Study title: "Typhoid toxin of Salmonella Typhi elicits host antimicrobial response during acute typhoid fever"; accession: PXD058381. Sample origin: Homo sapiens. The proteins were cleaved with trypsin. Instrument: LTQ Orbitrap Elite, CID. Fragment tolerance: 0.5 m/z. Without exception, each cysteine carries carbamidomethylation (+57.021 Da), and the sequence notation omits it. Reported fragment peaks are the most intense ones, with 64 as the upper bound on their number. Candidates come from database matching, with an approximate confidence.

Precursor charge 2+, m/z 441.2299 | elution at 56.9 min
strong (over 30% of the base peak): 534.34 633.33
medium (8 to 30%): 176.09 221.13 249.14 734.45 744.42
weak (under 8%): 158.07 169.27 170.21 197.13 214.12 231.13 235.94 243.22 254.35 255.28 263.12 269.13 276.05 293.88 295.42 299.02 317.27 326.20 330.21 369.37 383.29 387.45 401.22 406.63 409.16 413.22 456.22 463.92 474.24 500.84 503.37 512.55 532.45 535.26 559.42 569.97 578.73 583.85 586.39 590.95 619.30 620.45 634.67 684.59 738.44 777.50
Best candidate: FTVDRPF, probable, 95%
Chemical formula: C42H60N10O11 | Mass error: +1.1 ppm | Intensity explained: 58% | Precursor neutral mass: 880.445 Da | Cleavage: one end was not made by the enzyme | Order not fixed by the main ion series: D4-R5, P6-F7
Interpreted peaks: y5 (633.33), y4 (534.34), a2 (221.13), b2 (249.14), y6 (734.45), b3-H2O (330.21), b5 (619.30), b2-H2O (231.13), y5 2+ (317.27), y4 M+1 (535.26)